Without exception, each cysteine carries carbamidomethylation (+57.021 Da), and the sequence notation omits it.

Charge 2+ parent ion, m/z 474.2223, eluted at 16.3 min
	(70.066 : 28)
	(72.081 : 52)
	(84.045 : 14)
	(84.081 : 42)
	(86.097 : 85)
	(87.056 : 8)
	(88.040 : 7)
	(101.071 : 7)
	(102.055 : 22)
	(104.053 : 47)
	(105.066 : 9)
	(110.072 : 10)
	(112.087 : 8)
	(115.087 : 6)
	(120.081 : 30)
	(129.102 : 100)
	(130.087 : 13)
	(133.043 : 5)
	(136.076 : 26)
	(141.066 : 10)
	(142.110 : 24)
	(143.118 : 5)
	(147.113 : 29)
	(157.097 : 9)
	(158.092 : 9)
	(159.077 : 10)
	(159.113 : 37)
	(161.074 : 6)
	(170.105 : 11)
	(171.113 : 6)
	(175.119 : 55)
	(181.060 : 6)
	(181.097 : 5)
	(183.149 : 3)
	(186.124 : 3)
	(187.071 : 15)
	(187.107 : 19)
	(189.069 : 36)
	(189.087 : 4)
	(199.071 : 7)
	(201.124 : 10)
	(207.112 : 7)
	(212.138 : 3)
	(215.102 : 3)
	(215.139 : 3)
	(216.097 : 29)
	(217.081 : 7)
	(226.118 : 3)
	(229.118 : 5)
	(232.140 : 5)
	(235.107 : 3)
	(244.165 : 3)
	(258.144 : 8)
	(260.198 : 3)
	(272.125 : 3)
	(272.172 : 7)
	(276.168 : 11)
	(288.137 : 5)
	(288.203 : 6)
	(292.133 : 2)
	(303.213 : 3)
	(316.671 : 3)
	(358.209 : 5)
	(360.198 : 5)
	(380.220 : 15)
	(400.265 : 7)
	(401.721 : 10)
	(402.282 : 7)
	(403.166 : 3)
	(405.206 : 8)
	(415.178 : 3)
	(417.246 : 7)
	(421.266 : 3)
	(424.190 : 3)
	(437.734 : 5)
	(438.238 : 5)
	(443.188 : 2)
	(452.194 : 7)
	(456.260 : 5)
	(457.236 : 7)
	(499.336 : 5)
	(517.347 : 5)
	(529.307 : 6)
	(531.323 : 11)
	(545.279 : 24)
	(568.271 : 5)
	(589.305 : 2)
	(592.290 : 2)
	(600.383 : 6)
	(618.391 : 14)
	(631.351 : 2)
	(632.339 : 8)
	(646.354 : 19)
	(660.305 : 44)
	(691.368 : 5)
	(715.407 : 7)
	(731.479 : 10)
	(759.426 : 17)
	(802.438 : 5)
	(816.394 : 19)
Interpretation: MGVDANQGR [high, 99%]
Modified residues: none | Formula: C36H62N14O14S | Calculated monoisotopic mass: 946.4291 Da | Mass error: +1.0 ppm | Intensity explained: 28% | Cleavages seen: 7 of 8 | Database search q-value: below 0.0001 | Protein match: Trichohyalin (100123358, A0A7M7IVG6) | Position in protein: 1801-1809 | Organism: Nasonia vitripennis | Precursor neutral mass: 946.430 Da
Peak annotations: 175.119 -> y1 | 232.140 -> y2 | 360.198 -> y3 | 545.279 -> y5 | 660.305 -> y6 | 816.394 -> y8 | 189.069 -> b2 | 288.137 -> b3 | 403.166 -> b4 | 158.092 -> y1-17 | 161.074 -> a2 | 272.125 -> int GVD | 72.081 -> Imm-V | 84.045 -> Imm-Q-17 | 87.056 -> Imm-N | 88.040 -> Imm-D | 101.071 -> Imm-Q | 104.053 -> Imm-M | 112.087 -> Imm-R-17

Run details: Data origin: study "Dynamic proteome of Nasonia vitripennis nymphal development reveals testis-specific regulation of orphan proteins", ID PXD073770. Organism: Nasonia vitripennis. Enzyme: trypsin. Measurements were performed with Q Exactive HF as the instrument.